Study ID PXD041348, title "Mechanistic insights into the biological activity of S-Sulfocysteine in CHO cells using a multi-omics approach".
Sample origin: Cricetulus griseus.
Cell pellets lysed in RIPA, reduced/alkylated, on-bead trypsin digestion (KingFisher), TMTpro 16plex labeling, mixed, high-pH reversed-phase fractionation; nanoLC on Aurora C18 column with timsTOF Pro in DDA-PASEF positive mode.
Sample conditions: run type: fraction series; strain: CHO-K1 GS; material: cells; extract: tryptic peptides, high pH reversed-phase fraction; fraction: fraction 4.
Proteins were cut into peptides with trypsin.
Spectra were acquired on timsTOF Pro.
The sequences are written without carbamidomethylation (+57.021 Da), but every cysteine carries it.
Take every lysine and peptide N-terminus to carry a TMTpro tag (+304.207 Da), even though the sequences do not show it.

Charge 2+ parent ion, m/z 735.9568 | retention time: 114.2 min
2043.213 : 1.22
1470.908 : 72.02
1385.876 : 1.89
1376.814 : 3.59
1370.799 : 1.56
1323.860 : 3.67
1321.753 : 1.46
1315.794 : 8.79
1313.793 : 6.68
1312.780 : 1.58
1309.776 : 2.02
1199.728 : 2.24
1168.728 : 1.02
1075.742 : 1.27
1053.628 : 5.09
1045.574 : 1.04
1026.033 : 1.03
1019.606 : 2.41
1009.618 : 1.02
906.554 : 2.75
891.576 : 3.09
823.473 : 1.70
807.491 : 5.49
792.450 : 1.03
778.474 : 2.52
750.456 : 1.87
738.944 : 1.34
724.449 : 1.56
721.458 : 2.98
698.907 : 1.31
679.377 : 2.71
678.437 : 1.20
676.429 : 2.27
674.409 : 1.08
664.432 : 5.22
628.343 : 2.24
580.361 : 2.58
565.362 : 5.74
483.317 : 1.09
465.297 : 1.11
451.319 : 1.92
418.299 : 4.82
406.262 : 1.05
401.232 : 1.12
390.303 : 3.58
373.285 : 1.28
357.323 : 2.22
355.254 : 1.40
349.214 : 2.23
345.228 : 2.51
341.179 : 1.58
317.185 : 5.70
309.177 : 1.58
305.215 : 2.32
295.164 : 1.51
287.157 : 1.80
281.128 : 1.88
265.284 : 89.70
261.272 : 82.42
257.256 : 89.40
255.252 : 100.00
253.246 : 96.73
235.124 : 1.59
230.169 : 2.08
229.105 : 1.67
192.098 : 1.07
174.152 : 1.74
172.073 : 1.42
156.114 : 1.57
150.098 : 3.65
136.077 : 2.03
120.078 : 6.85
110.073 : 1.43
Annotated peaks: 120.078: imm(F); 305.215: cleaved tag; 390.303: a1; 418.299: b1; 565.362: b2; 580.361: y2; 664.432: b3; 676.429: y3-NH3; 721.458: b4; 750.456: y4; 778.474: b5; 807.491: y5; 891.576: b6; 906.554: y6; 1053.628: y7; 1323.860: b7; 1470.908: prec
Call: IFVGGIKE
Probability: 0.65
Alternative assignments: LFVGGIKE (0.25)
The I/L forms fit the peaks equally well.
Neutral mass: 1469.899 Da